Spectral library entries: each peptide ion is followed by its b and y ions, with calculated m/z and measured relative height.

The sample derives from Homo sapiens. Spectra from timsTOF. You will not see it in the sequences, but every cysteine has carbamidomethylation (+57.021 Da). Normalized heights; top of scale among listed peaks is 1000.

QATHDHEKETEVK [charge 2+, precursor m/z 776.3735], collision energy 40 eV
- 438.210=563 [b(4)]
- 476.271=882 [y(4)]
- 553.237=504 [b(5)]
- 605.314=471 [y(5)]
- 733.409=227 [y(6)]
- 819.338=395 [b(7)]
- 862.452=92 [y(7)]
- 999.511=437 [y(8)]
- 1076.476=647 [b(9)]
- 1114.537=1000 [y(9)]
- 1306.566=412 [b(11)]
- 1405.634=328 [b(12)]

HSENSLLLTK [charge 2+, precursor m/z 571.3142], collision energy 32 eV
- 354.141=847 [b(3)]
- 474.329=595 [y(4)]
- 555.216=541 [b(5)]
- 587.413=811 [y(5)]
- 668.300=432 [b(6)]
- 781.384=1000 [b(7)]
- 894.468=567 [b(8)]
- 917.530=685 [y(8)]
- 995.516=432 [b(9)]
- 1004.562=90 [y(9)]

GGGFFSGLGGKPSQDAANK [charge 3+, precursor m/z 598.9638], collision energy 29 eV
- 261.156=539 [y(2)]
- 319.140=492 [b(4)]
- 403.230=349 [y(4)]
- 415.704=605 [y(8)^2]
- 466.208=195 [b(5)]
- 518.257=667 [y(5)]
- 536.773=482 [y(11)^2]
- 553.241=92 [b(6)]
- 593.315=379 [y(12)^2]
- 621.826=533 [y(13)^2]
- 665.341=1000 [y(14)^2]
- 738.876=703 [y(15)^2]
- 812.410=400 [y(16)^2]
- 830.400=400 [y(8)]
- 869.431=313 [y(18)^2]
- 958.495=118 [y(9)]
- 1072.538=67 [y(11)]

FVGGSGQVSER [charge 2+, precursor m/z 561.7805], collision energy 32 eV
- 247.144=480 [b(2)]
- 361.187=333 [b(4)]
- 675.342=1000 [y(6)]
- 762.374=549 [y(7)]
- 819.396=549 [y(8)]
- 819.400=510 [b(9)]
- 876.417=735 [y(9)]
- 975.485=480 [y(10)]

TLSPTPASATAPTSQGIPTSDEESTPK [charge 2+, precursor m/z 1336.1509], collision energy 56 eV
- 432.245=910 [y(4)]
- 500.271=528 [b(5)]
- 597.324=730 [b(6)]
- 668.361=483 [b(7)]
- 690.330=618 [y(6)]
- 826.430=686 [b(9)]
- 927.478=618 [b(10)]
- 998.515=1000 [b(11)]
- 1090.490=787 [y(10)]
- 1196.616=708 [b(13)]

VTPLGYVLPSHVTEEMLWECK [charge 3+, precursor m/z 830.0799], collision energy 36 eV
- 411.260=197 [b(4)]
- 436.186=325 [y(3)]
- 468.282=161 [b(5)]
- 498.220=204 [y(7)^2]
- 582.824=496 [b(11)^2]
- 622.265=208 [y(4)]
- 632.358=263 [b(12)^2]
- 730.413=33 [b(7)]
- 735.349=197 [y(5)]
- 823.371=310 [y(13)^2]
- 843.497=175 [b(8)]
- 866.390=161 [y(6)]
- 879.913=36 [y(14)^2]
- 929.447=208 [y(15)^2]
- 995.432=142 [y(7)]
- 1010.979=175 [y(16)^2]
- 1039.490=1000 [y(17)^2]
- 1096.032=175 [y(18)^2]
- 1144.558=391 [y(19)^2]
- 1164.641=179 [b(11)]
- 1195.082=223 [y(20)^2]
- 1225.523=113 [y(9)]

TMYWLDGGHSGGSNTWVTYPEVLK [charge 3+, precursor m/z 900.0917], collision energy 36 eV
- 260.197=491 [y(2)]
- 396.159=224 [b(3)]
- 567.813=457 [y(9)^2]
- 582.238=621 [b(4)]
- 585.361=871 [y(5)]
- 675.359=836 [y(11)^2]
- 695.322=86 [b(5)]
- 747.385=1000 [y(13)^2]
- 748.424=672 [y(6)]
- 782.828=698 [b(15)^2]
- 810.349=655 [b(6)]
- 849.472=474 [y(7)]
- 867.371=336 [b(7)]
- 916.452=354 [y(17)^2]
- 948.540=500 [y(8)]
- 975.926=707 [b(18)^2]
- 1002.477=638 [y(19)^2]
- 1059.019=741 [y(20)^2]
- 1134.619=828 [y(9)]
- 1564.649=491 [b(15)]

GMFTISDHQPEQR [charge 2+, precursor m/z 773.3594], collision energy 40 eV
- 432.220=285 [y(3)]
- 529.273=965 [y(4)]
- 550.269=278 [b(5)]
- 657.331=1000 [y(5)]
- 794.390=528 [y(6)]
- 889.387=410 [b(8)]
- 909.417=701 [y(7)]
- 996.449=333 [y(8)]
- 1109.533=354 [y(9)]
- 1210.581=326 [y(10)]

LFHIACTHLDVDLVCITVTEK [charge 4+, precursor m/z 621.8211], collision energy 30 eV
- 398.219=513 [b(3)]
- 476.271=1000 [y(4)]
- 577.319=675 [y(5)]
- 690.403=256 [y(6)]
- 711.845=615 [b(12)^2]
- 742.370=444 [b(6)]
- 768.387=752 [b(13)^2]
- 850.434=453 [y(7)]
- 949.502=735 [y(8)]